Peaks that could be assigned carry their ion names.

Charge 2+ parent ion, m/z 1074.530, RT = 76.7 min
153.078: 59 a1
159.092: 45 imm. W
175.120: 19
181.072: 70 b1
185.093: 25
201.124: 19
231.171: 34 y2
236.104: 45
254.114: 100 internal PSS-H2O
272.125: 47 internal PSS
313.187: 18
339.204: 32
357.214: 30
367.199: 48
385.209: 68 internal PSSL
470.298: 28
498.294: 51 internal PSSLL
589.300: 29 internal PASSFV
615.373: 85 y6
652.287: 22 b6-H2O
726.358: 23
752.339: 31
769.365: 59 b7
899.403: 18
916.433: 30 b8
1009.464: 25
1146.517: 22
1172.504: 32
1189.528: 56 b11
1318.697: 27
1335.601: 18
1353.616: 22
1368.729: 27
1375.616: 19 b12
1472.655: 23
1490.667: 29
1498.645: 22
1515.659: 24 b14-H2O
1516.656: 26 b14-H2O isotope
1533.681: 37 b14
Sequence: [Carbamyl]-HPASSFVFSGEWGTPSSLLV
Match probability: 35%

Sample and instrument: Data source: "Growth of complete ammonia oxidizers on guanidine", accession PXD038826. The specimen is from Candidatus Nitrospira inopinata. Peptides were produced with trypsin as the protease. Spectra were acquired by HCD fragmentation; the instrument was Q Exactive HF.